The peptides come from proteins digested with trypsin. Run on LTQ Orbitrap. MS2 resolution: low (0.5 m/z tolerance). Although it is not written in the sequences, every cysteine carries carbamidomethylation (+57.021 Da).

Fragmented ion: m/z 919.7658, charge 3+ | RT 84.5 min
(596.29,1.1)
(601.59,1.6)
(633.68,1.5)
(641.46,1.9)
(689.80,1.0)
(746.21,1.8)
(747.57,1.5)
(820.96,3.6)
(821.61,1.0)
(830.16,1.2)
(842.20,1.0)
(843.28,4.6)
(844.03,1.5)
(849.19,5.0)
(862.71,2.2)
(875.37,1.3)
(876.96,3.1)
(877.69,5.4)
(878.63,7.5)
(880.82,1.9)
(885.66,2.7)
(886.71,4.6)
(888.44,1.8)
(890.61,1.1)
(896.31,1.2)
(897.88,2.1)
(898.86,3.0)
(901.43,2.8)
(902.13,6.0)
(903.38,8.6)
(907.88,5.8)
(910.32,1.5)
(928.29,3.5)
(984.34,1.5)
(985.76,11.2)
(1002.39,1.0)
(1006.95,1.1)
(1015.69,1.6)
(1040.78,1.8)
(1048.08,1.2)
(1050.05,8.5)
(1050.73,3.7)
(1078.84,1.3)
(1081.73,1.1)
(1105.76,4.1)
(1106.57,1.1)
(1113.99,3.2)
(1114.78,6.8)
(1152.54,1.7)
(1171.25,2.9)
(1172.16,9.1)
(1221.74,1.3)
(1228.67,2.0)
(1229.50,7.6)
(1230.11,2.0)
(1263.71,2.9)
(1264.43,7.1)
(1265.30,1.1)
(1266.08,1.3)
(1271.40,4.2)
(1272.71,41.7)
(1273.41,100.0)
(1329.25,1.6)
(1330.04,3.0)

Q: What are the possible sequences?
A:
1. VLSDDEEDVDFDIIHNANDTFTVK[Label:13C(6)]	confident

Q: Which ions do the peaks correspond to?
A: {"y14++": 820.96, "y15++": 878.63, "y8+": 901.43, "b8+": 903.38, "y17++": 985.76, "y18++": 1050.05, "y19++": 1114.78, "y20++": 1172.16, "y21++": 1229.50, "b11+": 1264.43, "b11+ iso1": 1265.30, "y22++": 1273.41}

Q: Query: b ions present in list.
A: b8 and b11.